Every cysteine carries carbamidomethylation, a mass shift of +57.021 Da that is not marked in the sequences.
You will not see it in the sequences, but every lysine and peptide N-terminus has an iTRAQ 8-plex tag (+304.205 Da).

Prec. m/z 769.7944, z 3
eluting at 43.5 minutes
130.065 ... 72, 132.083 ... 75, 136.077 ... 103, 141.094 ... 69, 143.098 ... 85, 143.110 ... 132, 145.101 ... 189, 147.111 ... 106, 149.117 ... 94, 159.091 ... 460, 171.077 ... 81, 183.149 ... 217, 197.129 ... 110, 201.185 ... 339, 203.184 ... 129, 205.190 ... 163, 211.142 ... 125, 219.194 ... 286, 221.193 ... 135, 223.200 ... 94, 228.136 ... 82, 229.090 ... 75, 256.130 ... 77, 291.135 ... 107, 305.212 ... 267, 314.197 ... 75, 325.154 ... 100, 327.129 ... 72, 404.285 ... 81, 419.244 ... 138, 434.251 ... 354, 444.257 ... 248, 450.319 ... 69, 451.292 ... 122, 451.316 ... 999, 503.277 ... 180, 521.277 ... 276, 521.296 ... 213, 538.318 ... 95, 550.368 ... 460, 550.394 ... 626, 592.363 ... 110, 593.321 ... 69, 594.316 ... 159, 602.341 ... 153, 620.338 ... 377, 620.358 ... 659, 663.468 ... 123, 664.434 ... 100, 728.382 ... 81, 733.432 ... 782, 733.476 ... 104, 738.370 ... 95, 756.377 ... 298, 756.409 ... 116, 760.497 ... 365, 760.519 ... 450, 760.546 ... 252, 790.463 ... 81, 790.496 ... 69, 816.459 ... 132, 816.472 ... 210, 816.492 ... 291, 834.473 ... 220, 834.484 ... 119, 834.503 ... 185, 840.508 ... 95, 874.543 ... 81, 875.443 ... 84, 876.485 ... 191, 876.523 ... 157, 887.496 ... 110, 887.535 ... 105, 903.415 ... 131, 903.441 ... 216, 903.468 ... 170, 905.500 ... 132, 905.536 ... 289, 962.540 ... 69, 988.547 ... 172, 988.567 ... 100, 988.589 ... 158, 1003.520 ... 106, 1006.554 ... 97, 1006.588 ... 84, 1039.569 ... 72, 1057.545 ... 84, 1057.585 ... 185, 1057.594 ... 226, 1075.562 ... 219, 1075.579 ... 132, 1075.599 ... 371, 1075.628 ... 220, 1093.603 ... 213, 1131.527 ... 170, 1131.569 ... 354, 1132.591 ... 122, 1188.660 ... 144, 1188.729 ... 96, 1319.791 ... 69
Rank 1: ESVLTATSILNNPIVK, 0.99
Modified residues: only the fixed ones
Calculated mass: 2306.3671 Da
Error: -2.5 ppm
Matched intensity: 36%
Protein: DBIRD complex subunit ZNF326 (ZNF326, A0ABI7Z316)
Position in protein: 444-459
Order not shown by the fragments: none
Labelled peaks:
- y1, 451.316
- b4, 733.432
- b3, 620.358
- y2, 550.394
- y4, 760.519
- b8-H2O, 1075.599
- b1, 434.251
- b6, 905.536
- cleaved tag, 305.212
- b2, 521.296
- b8, 1093.603
- b5-H2O, 816.472
- b2-H2O, 503.277
- b3-H2O, 602.341
- b9-H2O, 1188.660
- y3, 663.468
- b5, 834.484
- a3, 592.363
- b6-H2O, 887.496
- b7-H2O, 988.567
- b7, 1006.588
- b10, 1319.791

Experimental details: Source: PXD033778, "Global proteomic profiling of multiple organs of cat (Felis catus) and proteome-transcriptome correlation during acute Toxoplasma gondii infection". The sample under study is from Felis catus. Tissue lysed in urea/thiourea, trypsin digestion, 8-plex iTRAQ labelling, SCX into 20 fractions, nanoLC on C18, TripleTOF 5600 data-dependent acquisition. Recorded for this sample: time: 7 days post-infection. Proteins were proteolysed with trypsin. Instrument of acquisition: TripleTOF 5600.